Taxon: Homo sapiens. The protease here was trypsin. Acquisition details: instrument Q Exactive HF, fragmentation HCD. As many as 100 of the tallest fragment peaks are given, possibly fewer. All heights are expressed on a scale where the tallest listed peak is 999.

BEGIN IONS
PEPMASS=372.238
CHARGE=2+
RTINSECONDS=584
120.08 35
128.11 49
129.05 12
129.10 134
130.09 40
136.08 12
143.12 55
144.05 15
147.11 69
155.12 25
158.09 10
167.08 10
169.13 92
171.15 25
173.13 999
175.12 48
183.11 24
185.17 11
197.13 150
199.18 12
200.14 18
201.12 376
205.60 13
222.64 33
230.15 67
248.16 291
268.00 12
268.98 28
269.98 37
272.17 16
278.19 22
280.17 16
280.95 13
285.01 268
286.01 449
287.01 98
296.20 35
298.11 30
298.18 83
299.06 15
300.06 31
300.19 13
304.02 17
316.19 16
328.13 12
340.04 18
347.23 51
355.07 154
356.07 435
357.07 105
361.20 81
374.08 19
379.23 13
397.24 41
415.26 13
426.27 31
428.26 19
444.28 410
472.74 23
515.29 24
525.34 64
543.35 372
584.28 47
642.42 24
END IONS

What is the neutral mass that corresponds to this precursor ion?
It is 742.461 Da, since (m/z − 1.00728) × 2 gives that value.

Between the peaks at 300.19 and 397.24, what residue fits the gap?
The step is 97.05; proline (P) has residue mass 97.05 and matches it.

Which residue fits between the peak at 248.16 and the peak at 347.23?
Taking the difference yields 99.07, in agreement with valine (V), residue mass 99.07.

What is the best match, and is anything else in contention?
TVVPVTK
Estimated probability: 99%

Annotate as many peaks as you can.
173.13 = a2; 444.28 = y4; 201.12 = b2; 543.35 = y5; 248.16 = y2; 197.13 = int(VP); 129.10 = y1-H2O; 169.13 = int(VP-CO); 298.18 = int(PVT); 147.11 = y1; 230.15 = y2-H2O; 525.34 = y5-H2O; 347.23 = y3; 397.24 = b4; 130.09 = y1-NH3; 296.20 = int(VVP); 222.64 = y4^2; 426.27 = y4-H2O; 183.11 = b2-H2O; 642.42 = y6; 280.17 = int(PVT-H2O); 379.23 = b4-H2O; 300.19 = b3